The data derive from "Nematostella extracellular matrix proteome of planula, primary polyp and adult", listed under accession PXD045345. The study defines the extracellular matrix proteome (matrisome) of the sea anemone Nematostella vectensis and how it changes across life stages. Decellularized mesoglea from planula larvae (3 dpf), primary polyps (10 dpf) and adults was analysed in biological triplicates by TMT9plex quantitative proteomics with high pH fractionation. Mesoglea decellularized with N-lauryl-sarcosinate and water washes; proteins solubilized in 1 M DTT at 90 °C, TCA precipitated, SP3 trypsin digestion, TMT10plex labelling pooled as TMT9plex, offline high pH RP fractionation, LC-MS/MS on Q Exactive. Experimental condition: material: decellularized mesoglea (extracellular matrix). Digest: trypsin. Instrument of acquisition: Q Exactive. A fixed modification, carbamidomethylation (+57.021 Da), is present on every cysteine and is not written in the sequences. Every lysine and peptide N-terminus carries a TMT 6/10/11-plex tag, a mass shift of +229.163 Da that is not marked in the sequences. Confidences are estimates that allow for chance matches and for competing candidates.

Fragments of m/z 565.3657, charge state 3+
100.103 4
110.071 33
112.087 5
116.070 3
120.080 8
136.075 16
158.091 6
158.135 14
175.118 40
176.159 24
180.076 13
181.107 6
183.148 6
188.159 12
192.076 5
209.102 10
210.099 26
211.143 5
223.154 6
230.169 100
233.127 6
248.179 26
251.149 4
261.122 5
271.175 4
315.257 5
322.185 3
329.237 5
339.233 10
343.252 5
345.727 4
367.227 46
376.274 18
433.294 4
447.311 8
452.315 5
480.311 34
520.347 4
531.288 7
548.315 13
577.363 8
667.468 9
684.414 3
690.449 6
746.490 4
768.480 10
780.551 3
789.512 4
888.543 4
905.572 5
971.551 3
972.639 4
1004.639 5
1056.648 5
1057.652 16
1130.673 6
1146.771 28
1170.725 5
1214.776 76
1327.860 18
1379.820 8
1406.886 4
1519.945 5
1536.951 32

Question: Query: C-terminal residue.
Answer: Arginine, R.

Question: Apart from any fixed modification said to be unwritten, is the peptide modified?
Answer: No, there is none to report.

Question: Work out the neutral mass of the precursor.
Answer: 1693.075 Da, i.e. (m/z − 1.00728) × 3.

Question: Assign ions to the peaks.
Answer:
y1+	175.118
y4+	548.315
y5+	905.572
y6+	1004.639
y8+	1214.776
y9+	1327.860
b1+	367.227
b2+	480.311
b3+	577.363
b4+	690.449
b4++	345.727
b5+	789.512
b6+	1146.771
b8+	1406.886
y1-NH3+	158.091
y2-NH3+	271.175
y4-NH3+	531.288
y5-NH3+	888.543
a1+	339.233
a2+	452.315
internal LP-CO	183.148
internal LP	211.143
internal PY-CO	233.127
internal PY	261.122
internal PLVK	667.468
immonium H	110.071
immonium R-NH3	112.087
immonium Y	136.075
tag ion	230.169

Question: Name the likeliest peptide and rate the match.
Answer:
- HLPLVKPYLR, secure, 99%